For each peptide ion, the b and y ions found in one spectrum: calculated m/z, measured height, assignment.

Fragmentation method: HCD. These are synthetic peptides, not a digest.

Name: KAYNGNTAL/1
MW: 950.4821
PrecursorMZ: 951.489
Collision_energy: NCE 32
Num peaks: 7
363.2027 39 b3
477.2456 30 b4
534.2671 38 b5
589.2940 19 y6
648.3100 61 b6
749.3577 69 b7
820.3948 100 b8

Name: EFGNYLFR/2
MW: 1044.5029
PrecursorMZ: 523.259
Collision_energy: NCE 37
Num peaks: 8
175.1190 54 y1
277.1183 5 b2
322.1874 82 y2
435.2714 56 y3
598.3348 55 y4
712.3777 18 y5
769.3992 100 y6
916.4676 8 y7

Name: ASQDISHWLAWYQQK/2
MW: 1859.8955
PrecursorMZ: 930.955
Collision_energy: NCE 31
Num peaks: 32
147.1128 29 y1
159.0764 10 b2
275.1714 55 y2
287.1350 7 b3
402.1619 91 b4
403.2299 37 y3
515.2460 15 b5
555.2723 5 b10++
566.2933 93 y4
602.2780 13 b6
630.3196 13 y9++
648.3120 7 b11++
673.8356 5 y10++
729.8437 2 b12++
739.3369 51 b7
752.3726 67 y5
787.8912 6 y12++
823.4097 73 y6
851.9205 5 y13++
857.9023 3 b14++
895.4365 9 y14++
925.4163 74 b8
936.4938 50 y7
1038.5004 71 b9
1109.5375 100 b10
1122.5731 49 y8
1259.6320 26 y9
1295.6167 39 b11
1346.6641 37 y10
1458.6801 22 b12
1574.7750 6 y12
1586.7386 11 b13

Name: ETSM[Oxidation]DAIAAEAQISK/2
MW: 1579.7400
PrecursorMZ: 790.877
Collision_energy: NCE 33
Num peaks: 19
147.1128 12 y1
231.0975 4 b2
234.1448 34 y2
318.1296 4 b3
347.2289 29 y3
465.1650 1 b4
475.2875 17 y4
546.3246 31 y5
580.1919 3 b5
651.2290 6 b6
675.3672 21 y6
746.4043 38 y7
764.3131 1 b7
817.4414 100 y8
930.5255 44 y9
1001.5626 18 y10
1116.5895 21 y11
1263.6249 2 y12
1350.6570 2 y13

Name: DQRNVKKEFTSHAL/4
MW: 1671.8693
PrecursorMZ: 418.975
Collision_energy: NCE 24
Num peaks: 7
132.1019 22 y1
203.1390 22 y2
382.5403 11 b9+++
427.2299 11 y4
490.9198 100 b12+++
514.5988 78 b13+++
528.2776 11 y5

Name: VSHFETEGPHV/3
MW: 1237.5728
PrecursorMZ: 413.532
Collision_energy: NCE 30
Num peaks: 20
118.0863 67 y1
176.6026 6 y3++
187.1077 5 b2
205.1133 10 y4++
255.1452 80 y2
300.6425 9 b5++
320.1585 3 y6++
324.1666 47 b3
351.1663 4 b6++
352.1979 41 y3
409.2194 100 y4
471.2350 17 b4
526.7434 21 y9++
538.2620 37 y5
570.2595 55 y10++
600.2776 25 b5
639.3097 35 y6
701.3253 10 b6
768.3522 20 y7
915.4207 58 y8

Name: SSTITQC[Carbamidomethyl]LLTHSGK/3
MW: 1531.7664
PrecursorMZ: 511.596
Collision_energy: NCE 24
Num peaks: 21
147.1128 2 y1
175.0713 20 b2
204.1343 2 y2
276.1190 4 b3
291.1663 4 y3
389.2031 2 b4
428.2252 4 y4
458.2395 5 y8++
490.2508 1 b5
522.2687 7 y9++
529.2729 10 y5
572.7926 77 y10++
629.3347 43 y11++
642.3569 9 y6
679.8585 100 y12++
723.3745 14 y13++
755.4410 4 y7
778.3400 1 b7
915.4717 8 y8
1043.5303 1 y9
1144.5779 5 y10